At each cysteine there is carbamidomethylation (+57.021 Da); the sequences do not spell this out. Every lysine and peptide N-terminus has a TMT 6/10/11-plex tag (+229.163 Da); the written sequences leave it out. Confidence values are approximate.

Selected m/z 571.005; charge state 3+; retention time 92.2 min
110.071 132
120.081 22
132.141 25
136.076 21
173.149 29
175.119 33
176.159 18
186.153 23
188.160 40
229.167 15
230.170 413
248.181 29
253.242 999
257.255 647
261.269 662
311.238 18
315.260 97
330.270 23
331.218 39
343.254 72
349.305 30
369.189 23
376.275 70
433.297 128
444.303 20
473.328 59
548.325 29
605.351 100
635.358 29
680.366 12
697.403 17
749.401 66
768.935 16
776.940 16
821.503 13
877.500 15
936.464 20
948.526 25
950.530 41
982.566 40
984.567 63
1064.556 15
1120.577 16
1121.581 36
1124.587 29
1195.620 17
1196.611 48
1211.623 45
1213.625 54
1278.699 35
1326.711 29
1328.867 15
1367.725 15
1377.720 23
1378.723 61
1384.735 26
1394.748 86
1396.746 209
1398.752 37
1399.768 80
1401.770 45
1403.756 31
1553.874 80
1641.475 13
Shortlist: {"IFDKNSDGK": 0.90}
Modifications: only the fixed ones
Protein: EF-hand domain-containing protein (MGAL_10B084321, A0A8B6H0L0)
Location: 91-99
Species: Mytilus galloprovincialis
Order not fixed by the main ion series: F2-D3
Fragment matches:
110.071 132 ?
120.081 22 imm. F
132.141 25 ?
136.076 21 ?
173.149 29 ?
175.119 33 ?
176.159 18 ?
186.153 23 ?
188.160 40 ?
229.167 15 ?
230.170 413 whole tag
248.181 29 ?
253.242 999 ?
257.255 647 ?
261.269 662 ?
311.238 18 ?
315.260 97 a1
330.270 23 ?
331.218 39 ?
343.254 72 b1
349.305 30 ?
369.189 23 ?
376.275 70 y1
433.297 128 y2
444.303 20 ?
473.328 59 ?
548.325 29 y3
605.351 100 b3
635.358 29 y4
680.366 12 ?
697.403 17 ?
749.401 66 y5
768.935 16 ?
776.940 16 ?
821.503 13 ?
877.500 15 ?
936.464 20 ?
948.526 25 ?
950.530 41 ?
982.566 40 ?
984.567 63 ?
1064.556 15 ?
1120.577 16 ?
1121.581 36 ?
1124.587 29 ?
1195.620 17 ?
1196.611 48 ?
1211.623 45 ?
1213.625 54 ?
1278.699 35 b7
1326.711 29 ?
1328.867 15 ?
1367.725 15 ?
1377.720 23 ?
1378.723 61 ?
1384.735 26 ?
1394.748 86 ?
1396.746 209 ?
1398.752 37 ?
1399.768 80 ?
1401.770 45 ?
1403.756 31 ?
1553.874 80 ?
1641.475 13 ?

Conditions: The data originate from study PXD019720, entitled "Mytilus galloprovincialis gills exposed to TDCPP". Species sampled: Mytilus galloprovincialis. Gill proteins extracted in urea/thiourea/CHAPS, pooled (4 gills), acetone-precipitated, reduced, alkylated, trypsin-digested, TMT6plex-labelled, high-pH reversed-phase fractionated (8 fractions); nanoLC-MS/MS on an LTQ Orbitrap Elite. The peptides come from proteins digested with trypsin. Source instrument: LTQ Orbitrap Elite.